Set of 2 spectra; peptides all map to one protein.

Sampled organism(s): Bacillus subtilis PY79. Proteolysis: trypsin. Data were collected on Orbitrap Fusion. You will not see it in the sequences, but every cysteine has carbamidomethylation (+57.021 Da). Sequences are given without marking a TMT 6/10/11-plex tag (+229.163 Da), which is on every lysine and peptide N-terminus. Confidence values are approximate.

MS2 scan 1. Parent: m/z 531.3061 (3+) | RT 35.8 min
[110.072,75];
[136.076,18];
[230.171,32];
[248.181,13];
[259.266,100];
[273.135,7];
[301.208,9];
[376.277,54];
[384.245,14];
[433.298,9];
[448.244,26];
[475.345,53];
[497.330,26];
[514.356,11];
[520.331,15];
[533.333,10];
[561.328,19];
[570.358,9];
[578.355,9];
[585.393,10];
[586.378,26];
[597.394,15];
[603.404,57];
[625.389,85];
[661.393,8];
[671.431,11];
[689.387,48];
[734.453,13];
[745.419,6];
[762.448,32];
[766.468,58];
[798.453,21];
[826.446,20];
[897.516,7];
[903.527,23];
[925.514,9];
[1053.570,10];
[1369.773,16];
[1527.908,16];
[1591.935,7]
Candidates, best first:
  AM[Oxidation]LQHYQVK (confidence 0.99)
Ion assignments:
[110.072,75] (Imm-H);
[136.076,18] (Imm-Y);
[230.171,32] (whole tag);
[248.181,13] (?);
[259.266,100] (?);
[273.135,7] (?);
[301.208,9] (b1);
[376.277,54] (y1);
[384.245,14] (b2-CH4SO);
[433.298,9] (?);
[448.244,26] (b2);
[475.345,53] (y2);
[497.330,26] (b3-CH4SO);
[514.356,11] (?);
[520.331,15] (?);
[533.333,10] (a3);
[561.328,19] (b3);
[570.358,9] (?);
[578.355,9] (?);
[585.393,10] (y3-H2O);
[586.378,26] (y3-NH3);
[597.394,15] (?);
[603.404,57] (y3);
[625.389,85] (b4-CH4SO);
[661.393,8] (a4);
[671.431,11] (?);
[689.387,48] (b4);
[734.453,13] (?);
[745.419,6] (?);
[762.448,32] (b5-CH4SO);
[766.468,58] (y4);
[798.453,21] (a5);
[826.446,20] (b5);
[897.516,7] (?);
[903.527,23] (y5);
[925.514,9] (b6-CH4SO);
[1053.570,10] (b7-CH4SO);
[1369.773,16] (?);
[1527.908,16] (?);
[1591.935,7] (?)

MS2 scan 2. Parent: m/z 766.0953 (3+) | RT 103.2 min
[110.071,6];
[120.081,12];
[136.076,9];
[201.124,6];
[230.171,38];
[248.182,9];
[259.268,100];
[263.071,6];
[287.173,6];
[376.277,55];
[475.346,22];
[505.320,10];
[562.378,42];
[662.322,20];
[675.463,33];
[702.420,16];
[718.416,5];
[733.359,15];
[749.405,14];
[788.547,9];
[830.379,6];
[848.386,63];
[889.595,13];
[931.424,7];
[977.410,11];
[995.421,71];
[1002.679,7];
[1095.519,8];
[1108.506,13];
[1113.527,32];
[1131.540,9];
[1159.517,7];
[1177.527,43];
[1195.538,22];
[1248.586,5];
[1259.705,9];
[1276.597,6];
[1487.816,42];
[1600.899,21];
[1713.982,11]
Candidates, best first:
  SETDADM[Oxidation]LSVLTLLSVK (confidence 0.99)
Ion assignments:
[110.071,6] (?);
[120.081,12] (?);
[136.076,9] (?);
[201.124,6] (internal LS);
[230.171,38] (whole tag);
[248.182,9] (?);
[259.268,100] (?);
[263.071,6] (internal DM[Oxidation]);
[287.173,6] (?);
[376.277,55] (y1);
[475.346,22] (y2);
[505.320,10] (?);
[562.378,42] (y3);
[662.322,20] (b4);
[675.463,33] (y4);
[702.420,16] (?);
[718.416,5] (?);
[733.359,15] (b5);
[749.405,14] (?);
[788.547,9] (y5);
[830.379,6] (b6-H2O);
[848.386,63] (b6);
[889.595,13] (y6);
[931.424,7] (b7-CH4SO);
[977.410,11] (b7-H2O);
[995.421,71] (b7);
[1002.679,7] (y7);
[1095.519,8] (?);
[1108.506,13] (b8);
[1113.527,32] (?);
[1131.540,9] (b9-CH4SO);
[1159.517,7] (?);
[1177.527,43] (b9-H2O);
[1195.538,22] (b9);
[1248.586,5] (?);
[1259.705,9] (?);
[1276.597,6] (b10-H2O);
[1487.816,42] (?);
[1600.899,21] (?);
[1713.982,11] (?)

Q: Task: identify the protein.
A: Putative potassium channel protein YugO (yugO, Q795M8).

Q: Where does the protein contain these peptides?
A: SETDADMLSVLTLLSVK (191-207), AMLQHYQVK (246-254).

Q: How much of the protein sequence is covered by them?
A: Covered residues: 26/328 (8%).